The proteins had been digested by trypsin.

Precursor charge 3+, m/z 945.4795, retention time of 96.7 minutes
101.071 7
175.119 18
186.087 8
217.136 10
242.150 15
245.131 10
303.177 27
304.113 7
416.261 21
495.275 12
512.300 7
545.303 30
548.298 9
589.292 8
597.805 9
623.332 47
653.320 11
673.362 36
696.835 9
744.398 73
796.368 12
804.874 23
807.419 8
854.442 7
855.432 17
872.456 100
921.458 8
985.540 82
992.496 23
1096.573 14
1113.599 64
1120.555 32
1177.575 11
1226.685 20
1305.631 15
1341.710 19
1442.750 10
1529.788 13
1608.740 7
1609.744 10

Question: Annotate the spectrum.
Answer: {"175.12": "y1", "303.18": "y2", "416.26": "y3", "545.30": "y4", "673.36": "y5", "744.40": "y6", "872.46": "y7", "985.54": "y8", "1113.60": "y9", "1226.69": "y10", "1341.71": "y11", "1442.75": "y12", "1529.79": "y13", "245.13": "b2", "495.28": "b4", "623.33": "b5", "807.42": "b7", "921.46": "b9", "992.50": "b10", "1120.56": "b11", "1177.58": "b12", "589.29": "b12^2", "1305.63": "b13", "653.32": "b13^2", "696.84": "b14^2", "1608.74": "b16", "804.87": "b16^2", "854.44": "y7-H2O", "855.43": "y7-NH3", "1096.57": "y9-NH3", "548.30": "y9-H2O^2", "796.37": "b16-NH3^2", "217.14": "a2", "186.09": "int QG", "242.15": "int IQ", "304.11": "int STD", "101.07": "imm(Q)", "1609.74": "b16 13C"}

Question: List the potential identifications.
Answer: IMIHQPSGGAQGQSTDIQIQAQEIQR
Assignment confidence: firm, 99%